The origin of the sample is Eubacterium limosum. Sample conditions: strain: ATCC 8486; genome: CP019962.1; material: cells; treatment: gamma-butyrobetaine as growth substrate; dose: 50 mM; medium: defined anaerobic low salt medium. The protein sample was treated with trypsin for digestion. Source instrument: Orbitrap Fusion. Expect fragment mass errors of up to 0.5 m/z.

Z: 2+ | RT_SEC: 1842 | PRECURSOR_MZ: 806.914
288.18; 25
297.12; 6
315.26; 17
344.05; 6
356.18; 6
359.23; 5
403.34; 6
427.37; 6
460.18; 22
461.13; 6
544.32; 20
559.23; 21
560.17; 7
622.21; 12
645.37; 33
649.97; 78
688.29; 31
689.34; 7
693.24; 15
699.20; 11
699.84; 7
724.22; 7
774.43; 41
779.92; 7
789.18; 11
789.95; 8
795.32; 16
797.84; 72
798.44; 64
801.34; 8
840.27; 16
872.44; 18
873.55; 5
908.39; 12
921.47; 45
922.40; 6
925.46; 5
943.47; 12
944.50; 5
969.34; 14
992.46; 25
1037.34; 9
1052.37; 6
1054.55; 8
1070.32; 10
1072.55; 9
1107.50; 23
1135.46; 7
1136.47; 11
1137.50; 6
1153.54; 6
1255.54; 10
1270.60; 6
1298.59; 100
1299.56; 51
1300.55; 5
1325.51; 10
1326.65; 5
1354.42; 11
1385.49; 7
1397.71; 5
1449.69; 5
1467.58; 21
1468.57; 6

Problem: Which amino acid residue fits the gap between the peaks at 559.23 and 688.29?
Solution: Observed 129.06, residue mass 129.04, matched to glutamate (E).

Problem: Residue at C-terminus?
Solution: The residue is arginine (R).

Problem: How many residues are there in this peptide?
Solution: It has 15 residues.

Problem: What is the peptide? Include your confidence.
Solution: QSVPEEAALEVGDIR
Match confidence: high
Other possibilities: none found

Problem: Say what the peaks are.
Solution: 288.18 y2 +IR | 403.34 y3 +D | 460.18 y4 +G | 559.23 y5 +V | 688.29 y6 +E | 801.34 y7 +L | 872.44 y8 +A | 943.47 y9 +A | 1072.55 y10 +E | 1298.59 y12 +PE | 649.97 y12 2+ | 1397.71 y13 +V | 699.20 y13 2+ | 315.26 b3 +QSV | 1153.54 b11 | 1325.51 b13 +GD | 297.12 b3-H2O | 724.22 b7-NH3 | 795.32 b8-NH3 | 908.39 b9-NH3 | 1037.34 b10-NH3 | 1135.46 b11-H2O | 1136.47 b11-NH3 | 797.84 p-H2O 2+ | 461.13 y4 M+1 | 560.17 y5 M+1 | 689.34 y6 M+1 | 873.55 y8 M+1 | 944.50 y9 M+1 | 1137.50 b11-NH3 M+1 | 1299.56 y12 M+1 | 1326.65 b13 M+1

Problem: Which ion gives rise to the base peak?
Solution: The signal at m/z 1298.59 corresponds to y12, namely the last 12 residues (PEEAALEVGDIR), charge 1+.

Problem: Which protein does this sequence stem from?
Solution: UDP-glucose 4-epimerase (B2M23_17040, A0AAC9W3X6), residues 39 to 53; number of other genes with the same peptide: 1.